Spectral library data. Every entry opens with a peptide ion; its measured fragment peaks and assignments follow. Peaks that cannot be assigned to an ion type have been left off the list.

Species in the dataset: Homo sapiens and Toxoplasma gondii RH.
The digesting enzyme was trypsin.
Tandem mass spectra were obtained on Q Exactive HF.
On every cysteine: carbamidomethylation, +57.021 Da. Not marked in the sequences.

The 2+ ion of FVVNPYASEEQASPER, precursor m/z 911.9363
120.081 12 imm F
175.119 22 y1+
219.150 34 a2+
247.145 42 b2+
261.124 11 internal PY
346.215 14 b3+
401.216 13 y3+
488.253 13 y4+
559.285 19 y5+
682.309 49 y12++
687.348 33 y6+
816.386 68 y7+
945.432 98 y8+
1032.456 313 y9+
1103.496 283 y10+
1266.564 199 y11+
1363.619 999 y12+
1477.665 250 y13+
1576.726 156 y14+
Chance of being right: 99%